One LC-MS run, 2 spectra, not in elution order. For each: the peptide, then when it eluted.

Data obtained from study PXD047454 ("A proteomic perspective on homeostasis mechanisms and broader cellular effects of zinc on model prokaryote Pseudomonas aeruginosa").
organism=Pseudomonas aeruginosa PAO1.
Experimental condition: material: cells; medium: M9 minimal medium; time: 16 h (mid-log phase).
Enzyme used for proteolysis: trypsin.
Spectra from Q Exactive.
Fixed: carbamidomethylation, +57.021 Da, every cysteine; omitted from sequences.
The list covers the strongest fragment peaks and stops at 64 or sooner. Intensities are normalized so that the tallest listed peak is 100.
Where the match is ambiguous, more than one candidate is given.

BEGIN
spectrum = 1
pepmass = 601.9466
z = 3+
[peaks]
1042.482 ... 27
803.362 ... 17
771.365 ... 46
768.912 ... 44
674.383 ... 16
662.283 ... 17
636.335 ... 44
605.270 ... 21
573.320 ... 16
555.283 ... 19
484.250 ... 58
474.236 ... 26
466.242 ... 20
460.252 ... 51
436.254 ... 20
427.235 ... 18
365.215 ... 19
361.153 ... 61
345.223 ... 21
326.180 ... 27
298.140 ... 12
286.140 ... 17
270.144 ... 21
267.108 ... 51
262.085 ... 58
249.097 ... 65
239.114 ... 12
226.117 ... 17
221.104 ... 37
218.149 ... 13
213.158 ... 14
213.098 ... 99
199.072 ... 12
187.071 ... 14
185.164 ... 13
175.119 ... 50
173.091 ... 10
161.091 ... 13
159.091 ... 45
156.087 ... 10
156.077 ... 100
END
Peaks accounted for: y1 +H (156.077), y2 +G (213.098), y3 +L (326.180), y4 +T (427.235), y5 +G (484.250), y6 +A (555.283), y8 +DT (771.365), b2 +TC (262.085), b3 +V (361.153), b4 +L (474.236), b7 +VDD (803.362), y5-H2O (466.242), int(TA) (173.091), int(VL-CO) (185.164), int(VL) (213.158)
Proposed peptides:
* TCVLVDDMVDTAGTLGH: 0.99
RT: 160.8 min

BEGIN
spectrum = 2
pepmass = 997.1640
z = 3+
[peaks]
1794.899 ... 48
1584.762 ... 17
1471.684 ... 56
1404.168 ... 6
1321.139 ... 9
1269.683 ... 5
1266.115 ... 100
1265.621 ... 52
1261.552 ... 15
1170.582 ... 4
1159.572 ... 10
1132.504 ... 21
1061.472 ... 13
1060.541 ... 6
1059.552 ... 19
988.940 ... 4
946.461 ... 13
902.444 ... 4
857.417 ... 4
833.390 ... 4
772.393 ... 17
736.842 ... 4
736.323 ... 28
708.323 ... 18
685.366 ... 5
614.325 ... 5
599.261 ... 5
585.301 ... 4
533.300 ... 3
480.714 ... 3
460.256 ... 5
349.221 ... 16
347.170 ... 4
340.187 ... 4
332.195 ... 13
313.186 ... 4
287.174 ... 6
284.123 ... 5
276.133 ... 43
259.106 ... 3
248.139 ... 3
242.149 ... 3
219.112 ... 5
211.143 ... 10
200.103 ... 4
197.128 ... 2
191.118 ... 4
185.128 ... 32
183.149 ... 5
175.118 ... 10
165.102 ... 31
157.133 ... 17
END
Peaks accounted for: y1 +R (175.118), y4 +YYL (614.325), y5 +A (685.366), y6 +S (772.393), y8 +CE (1061.472), y9 +A (1132.504), y10 +E (1261.552), y12 +PI (1471.684), y13 +L (1584.762), y15 +PI (1794.899), y20²⁺ (1159.572), y22²⁺ +PD (1265.621), b2 +LA (185.128), b3 +F (332.195), b4 +Q (460.256), y23-NH3²⁺ (1321.139), a2 (157.133), int(PI-CO) (183.149), int(AF-CO) (191.118), int(PI) (211.143), int(AF) (219.112), int(FQ-CO) (248.139), int(FQ) (276.133), int(PDA) (284.123), int(PIE) (340.187), int(AFQ) (347.170), int(PDALSD) (599.261), y22²⁺+i (1266.115)
Proposed peptides:
* LAFQPDALSDHPILPIEACESAYYLR: 0.99
RT: 182.4 min